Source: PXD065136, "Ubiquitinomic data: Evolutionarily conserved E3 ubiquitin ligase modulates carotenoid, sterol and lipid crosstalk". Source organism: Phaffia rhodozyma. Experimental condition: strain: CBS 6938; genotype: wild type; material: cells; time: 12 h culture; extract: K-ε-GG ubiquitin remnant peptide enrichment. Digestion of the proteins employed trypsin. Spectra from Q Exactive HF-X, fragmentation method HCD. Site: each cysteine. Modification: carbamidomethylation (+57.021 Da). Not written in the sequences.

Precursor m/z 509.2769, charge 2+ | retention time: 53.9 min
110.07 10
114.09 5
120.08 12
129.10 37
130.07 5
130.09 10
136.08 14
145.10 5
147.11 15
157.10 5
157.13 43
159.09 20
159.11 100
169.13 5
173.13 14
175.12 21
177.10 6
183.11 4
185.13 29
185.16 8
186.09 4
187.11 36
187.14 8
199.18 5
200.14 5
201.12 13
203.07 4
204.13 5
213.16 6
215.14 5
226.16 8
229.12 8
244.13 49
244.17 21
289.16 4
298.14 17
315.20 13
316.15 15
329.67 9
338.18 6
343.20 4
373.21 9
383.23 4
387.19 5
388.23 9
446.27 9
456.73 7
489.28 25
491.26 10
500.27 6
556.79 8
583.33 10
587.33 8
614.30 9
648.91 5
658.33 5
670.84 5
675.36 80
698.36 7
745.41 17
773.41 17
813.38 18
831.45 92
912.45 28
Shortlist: {"SVGVWTVNR": "99%"}
Elemental formula: C45H72N14O13
Monoisotopic mass: 1016.5403 Da
Matched intensity: 55%
From protein: Glycerophosphoryl diester phosphodiesterase (A0A0F7SHW6)
Organism: Phaffia rhodozyma
Order not fixed by the main ion series: S1-V2
Peak assignments: a(2) (159.11), y(7) (831.45), y(5) (675.36), b(3) (244.13), internal-VG-CO (129.10), b(2) (187.11), y(4) (489.28), y(1) (175.12), immonium W (159.09), internal-TV-CO (173.13), internal-TV (201.12), a(4) (315.20), y(5)-NH3 2+ (329.67), y(3) (388.23), y(5) 2+ (338.18), precursor-H2O 2+ (500.27), y(5)-NH3 (658.33), internal-VG (157.10), internal-TV-H2O (183.11), b(4) (343.20), y(2) (289.16)